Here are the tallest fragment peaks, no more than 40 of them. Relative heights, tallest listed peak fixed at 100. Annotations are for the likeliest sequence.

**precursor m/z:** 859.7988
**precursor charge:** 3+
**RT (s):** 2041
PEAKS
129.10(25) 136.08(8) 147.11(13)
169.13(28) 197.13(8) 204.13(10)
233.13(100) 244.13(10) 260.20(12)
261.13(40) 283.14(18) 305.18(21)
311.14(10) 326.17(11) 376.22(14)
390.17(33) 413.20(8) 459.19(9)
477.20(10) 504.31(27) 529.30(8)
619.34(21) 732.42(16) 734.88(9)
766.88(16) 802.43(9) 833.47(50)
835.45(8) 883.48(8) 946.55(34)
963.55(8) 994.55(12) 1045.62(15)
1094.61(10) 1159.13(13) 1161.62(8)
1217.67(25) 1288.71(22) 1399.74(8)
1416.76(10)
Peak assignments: y1-H2O (129.10), y1 (147.11), b2-CH4SO (197.13), y2 (204.13), a2 (233.13), internal KD (244.13), b2 (261.13), y3 (305.18), b3-CH4SO (326.17), y4 (376.22), b3 (390.17), b4-CH4SO (413.20), b4-H2O (459.19), b4 (477.20), y5 (504.31), y6 (619.34), y7 (732.42), b14 2+ (766.88), y8 (833.47), y9 (946.55), y19 2+ (994.55), y10 (1045.62), y21 2+ (1094.61), y22 2+ (1159.13), b10 (1161.62), y12 (1217.67), y13 (1288.71), y14 (1416.76)
Proposed peptides:
- M[Oxidation]IESLTKDKVQAGDVITIDKATGK | 99%
Calculated monoisotopic mass: 2576.3731 Da | Error: +0.6 ppm | Cleavages seen: 17 of 23 | From protein: RuvB-like 2 (RUVBL2, Q9Y230) | Residues: 178-201 | Organism: Homo sapiens | Precursor neutral mass: 2576.375 Da | Stretches of unproven order: M1-I2, T6-V10, G13-D14

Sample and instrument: Sampled organism(s): Homo sapiens. Conditions of this sample: clinical group: histologically normal; time: fetal; material: testis; extract: basic reversed-phase peptide fractionation; method: basic reversed-phase fractionation, LTQ Orbitrap Elite; fraction: 28. Protease for the digest: trypsin. Fragmented using HCD.